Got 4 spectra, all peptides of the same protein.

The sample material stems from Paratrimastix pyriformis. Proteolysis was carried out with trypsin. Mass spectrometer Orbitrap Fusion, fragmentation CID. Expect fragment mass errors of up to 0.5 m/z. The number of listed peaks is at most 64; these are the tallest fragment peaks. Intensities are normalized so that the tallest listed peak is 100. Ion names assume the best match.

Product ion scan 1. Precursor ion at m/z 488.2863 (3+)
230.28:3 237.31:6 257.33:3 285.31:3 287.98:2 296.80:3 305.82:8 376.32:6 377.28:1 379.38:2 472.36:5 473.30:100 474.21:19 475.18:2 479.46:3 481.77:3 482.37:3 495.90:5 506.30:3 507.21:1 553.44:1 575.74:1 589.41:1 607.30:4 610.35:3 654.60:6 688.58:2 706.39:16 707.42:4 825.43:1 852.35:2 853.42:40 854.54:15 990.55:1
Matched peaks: 376.32 (y1) | 473.30 (y2) | 237.31 (y2(2+)) | 610.35 (y3) | 305.82 (y3(2+)) | 379.38 (y4(2+)) | 479.46 (y6(2+)) | 506.30 (b2) | 607.30 (b3) | 706.39 (b4) | 853.42 (b5) | 990.55 (b6) | 495.90 (b6(2+)) | 482.37 (precursor-18(3+)) | 474.21 (y2 13C) | 707.42 (b4 13C) | 854.54 (b5 13C)
Proposed peptide: (+229.16)-FETVFHPK(+229.16)
How sure: confident

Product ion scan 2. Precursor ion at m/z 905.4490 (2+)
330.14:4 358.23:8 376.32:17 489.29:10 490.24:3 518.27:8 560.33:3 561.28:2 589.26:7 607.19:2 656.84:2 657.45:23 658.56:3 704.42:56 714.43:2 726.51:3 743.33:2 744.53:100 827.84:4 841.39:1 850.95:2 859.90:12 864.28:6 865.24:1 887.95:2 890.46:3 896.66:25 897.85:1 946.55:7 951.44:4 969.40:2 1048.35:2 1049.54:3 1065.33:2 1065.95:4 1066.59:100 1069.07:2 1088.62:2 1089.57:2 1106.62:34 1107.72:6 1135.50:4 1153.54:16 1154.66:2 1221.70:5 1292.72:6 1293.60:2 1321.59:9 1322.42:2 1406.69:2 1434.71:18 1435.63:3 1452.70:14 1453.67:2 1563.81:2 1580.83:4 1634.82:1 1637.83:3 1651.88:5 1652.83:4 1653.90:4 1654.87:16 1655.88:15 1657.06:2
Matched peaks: 376.32 (y1) | 489.29 (y2) | 560.33 (y3) | 657.45 (y4) | 744.53 (y5) | 946.55 (y7) | 1106.62 (y8) | 1221.70 (y9) | 1292.72 (y10) | 1452.70 (y11) | 358.23 (b1) | 518.27 (b2) | 589.26 (b3) | 704.42 (b4) | 864.28 (b5) | 951.44 (b6) | 1066.59 (b7) | 1153.54 (b8) | 1321.59 (b10) | 1434.71 (b11) | 726.51 (y5-18) | 1088.62 (y8-18) | 1089.57 (y8-17) | 1048.35 (b7-18) | 1049.54 (b7-17) | 1135.50 (b8-18) | 330.14 (a1) | 1406.69 (a11) | 896.66 (precursor-18(2+)) | 658.56 (y4 13C) | 865.24 (b5 13C) | 1107.72 (y8 13C) | 1154.66 (b8 13C) | 1322.42 (b10 13C) | 1453.67 (y11 13C)
Proposed peptide: (+229.16)-QC(+57.02)ADC(+57.02)SDSPALK(+229.16)
How sure: confident

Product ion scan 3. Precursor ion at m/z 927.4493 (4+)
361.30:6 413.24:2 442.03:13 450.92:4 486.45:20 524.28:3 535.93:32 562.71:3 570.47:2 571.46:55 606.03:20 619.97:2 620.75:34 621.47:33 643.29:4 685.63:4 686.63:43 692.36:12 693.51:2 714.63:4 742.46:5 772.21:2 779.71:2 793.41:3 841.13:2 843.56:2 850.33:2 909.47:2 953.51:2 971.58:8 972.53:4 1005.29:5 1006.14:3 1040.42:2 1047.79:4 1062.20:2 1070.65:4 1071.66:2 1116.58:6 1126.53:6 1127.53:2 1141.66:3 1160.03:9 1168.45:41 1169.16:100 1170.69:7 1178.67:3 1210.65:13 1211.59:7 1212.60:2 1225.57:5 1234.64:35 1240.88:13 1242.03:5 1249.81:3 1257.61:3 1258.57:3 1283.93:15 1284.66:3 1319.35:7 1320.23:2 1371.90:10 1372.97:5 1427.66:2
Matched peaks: 361.30 (y2) | 524.28 (y3) | 692.36 (y5) | 793.41 (y6) | 953.51 (y7) | 1210.65 (y9) | 606.03 (y9(2+)) | 1427.66 (y11) | 1168.45 (y20(2+)) | 1283.93 (y22(2+)) | 1319.35 (y23(2+)) | 742.46 (b5) | 843.56 (b6) | 971.58 (b8) | 486.45 (b8(2+)) | 1070.65 (b9) | 535.93 (b9(2+)) | 1141.66 (b10) | 571.46 (b10(2+)) | 1240.88 (b11) | 1371.90 (b12) | 686.63 (b12(2+)) | 1047.79 (b19(2+)) | 442.03 (b7-18(2+)) | 693.51 (y5 13C) | 972.53 (b8 13C) | 1071.66 (b9 13C) | 1211.59 (y9 13C) | 1242.03 (b11 13C) | 1372.97 (b12 13C)
Proposed peptide: (+229.16)-VISNVTGAVAVMPTEPAQVADGC(+57.02)PC(+57.02)C(+57.02)TPAYWR
How sure: confident

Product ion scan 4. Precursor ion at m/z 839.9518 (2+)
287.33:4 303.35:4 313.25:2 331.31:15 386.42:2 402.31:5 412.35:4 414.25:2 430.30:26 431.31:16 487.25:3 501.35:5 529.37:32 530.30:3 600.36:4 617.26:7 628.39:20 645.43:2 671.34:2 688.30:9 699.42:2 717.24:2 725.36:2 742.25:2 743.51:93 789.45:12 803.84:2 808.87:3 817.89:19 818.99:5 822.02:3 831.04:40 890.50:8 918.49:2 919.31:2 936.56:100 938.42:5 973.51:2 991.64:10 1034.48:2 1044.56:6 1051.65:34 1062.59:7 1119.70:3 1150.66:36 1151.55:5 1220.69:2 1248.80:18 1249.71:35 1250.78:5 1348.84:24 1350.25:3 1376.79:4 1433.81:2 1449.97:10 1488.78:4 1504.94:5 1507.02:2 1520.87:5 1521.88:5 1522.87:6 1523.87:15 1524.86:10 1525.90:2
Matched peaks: 617.26 (y6) | 688.30 (y7) | 789.45 (y8) | 936.56 (y9) | 1051.65 (y10) | 1150.66 (y11) | 1249.71 (y12) | 1348.84 (y13) | 331.31 (b1) | 430.30 (b2) | 529.37 (b3) | 628.39 (b4) | 743.51 (b5) | 890.50 (b6) | 991.64 (b7) | 1062.59 (b8) | 1119.70 (b9) | 1248.80 (b10) | 1376.79 (b11) | 1433.81 (b12) | 1504.94 (b13) | 414.25 (y4-17) | 671.34 (y7-17) | 918.49 (y9-18) | 1034.48 (y10-17) | 412.35 (b2-18) | 725.36 (b5-18) | 973.51 (b7-18) | 1044.56 (b8-18) | 402.31 (a2) | 501.35 (a3) | 831.04 (precursor-18(2+)) | 530.30 (b3 13C) | 1151.55 (y11 13C) | 1250.78 (y12 13C)
Proposed peptide: (+229.16)-TVVVDFTAGEQGAR
How sure: confident

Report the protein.
Narbonolide/10-deoxymethynolide synthase PikA1 (PAPYR_8948, A0ABQ8U9J5).